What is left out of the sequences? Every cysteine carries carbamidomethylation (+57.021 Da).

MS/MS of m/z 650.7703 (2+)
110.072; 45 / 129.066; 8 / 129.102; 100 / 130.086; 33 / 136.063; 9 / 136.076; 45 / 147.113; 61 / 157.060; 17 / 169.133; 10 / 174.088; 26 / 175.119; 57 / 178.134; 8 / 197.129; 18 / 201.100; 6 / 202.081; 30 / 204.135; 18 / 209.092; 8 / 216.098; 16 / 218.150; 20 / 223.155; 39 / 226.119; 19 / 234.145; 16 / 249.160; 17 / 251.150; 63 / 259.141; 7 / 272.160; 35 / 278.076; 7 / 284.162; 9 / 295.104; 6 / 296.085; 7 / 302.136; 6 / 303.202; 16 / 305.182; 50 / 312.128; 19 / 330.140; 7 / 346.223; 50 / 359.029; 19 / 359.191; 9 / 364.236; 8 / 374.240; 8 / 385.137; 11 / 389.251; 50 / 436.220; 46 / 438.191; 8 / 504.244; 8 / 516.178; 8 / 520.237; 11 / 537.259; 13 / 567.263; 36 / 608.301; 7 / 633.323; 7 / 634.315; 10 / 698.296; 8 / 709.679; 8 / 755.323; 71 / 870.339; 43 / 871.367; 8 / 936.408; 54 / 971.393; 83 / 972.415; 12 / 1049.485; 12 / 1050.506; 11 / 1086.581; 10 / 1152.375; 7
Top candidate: NSQTDGMMMSAK [99%]
Mods: none; Precursor mass error: +0.2 ppm; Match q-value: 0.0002; From protein: Protein yellow (724293, A0A7M7GX53); Protein positions: 295-306; Protein's organism: Apis mellifera; Observed mass: 1299.526 Da; Order not shown by the fragments: N1-S2
Peak identities: 129.102 [y1-H2O], 971.393 [y9], 755.323 [y7], 147.113 [y1], 305.182 [y3], 436.220 [y4], 870.339 [y8], 567.263 [y5], 130.086 [y1-NH3], 202.081 [b2], 174.088 [a2], 218.150 [y2], 312.128 [b3-H2O], 698.296 [y6], 330.140 [b3]

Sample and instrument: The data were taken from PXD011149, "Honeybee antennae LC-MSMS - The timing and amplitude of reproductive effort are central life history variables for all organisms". The sample originates from Apis mellifera. Proteins were proteolysed with trypsin. Measured on Q Exactive.